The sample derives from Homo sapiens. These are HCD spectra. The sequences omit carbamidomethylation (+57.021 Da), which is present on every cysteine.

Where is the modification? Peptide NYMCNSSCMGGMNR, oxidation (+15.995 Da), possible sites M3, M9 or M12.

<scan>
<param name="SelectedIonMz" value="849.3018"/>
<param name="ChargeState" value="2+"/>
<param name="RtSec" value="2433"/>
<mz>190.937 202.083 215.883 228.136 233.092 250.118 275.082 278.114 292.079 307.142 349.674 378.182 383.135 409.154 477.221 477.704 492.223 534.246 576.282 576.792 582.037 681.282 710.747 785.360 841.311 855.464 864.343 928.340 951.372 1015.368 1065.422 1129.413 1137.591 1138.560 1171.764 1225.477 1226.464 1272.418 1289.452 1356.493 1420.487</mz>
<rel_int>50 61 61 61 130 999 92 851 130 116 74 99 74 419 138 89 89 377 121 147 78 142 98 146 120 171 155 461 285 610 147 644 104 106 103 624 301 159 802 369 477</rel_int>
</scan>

For y4+ at 477.221 and y5+ at 534.246, M9 gives a match and placement on M12 gives none. With the modification on M9 there is a fit to y9+ at 1015.368, y10+ at 1129.413 and y11+ at 1289.452; with it on M3 there is not. Answer: M9 (NYMCNSSCM(+15.99)GGMNR).

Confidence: firm, 99%
Fragment assignments:
internal-NS	202.083
a2+	250.118
internal-CN	275.082
b2+	278.114
internal-MC	292.079
b3+	409.154
y4+	477.221
y5+	534.246
y6+	681.282
y12++	710.747
y7+	841.311
y8-CH4SO+	864.343
y8+	928.340
y9-CH4SO+	951.372
y9+	1015.368
y10-CH4SO+	1065.422
y10+	1129.413
y11-NH3+	1272.418
y11+	1289.452
y12-CH4SO+	1356.493
y12+	1420.487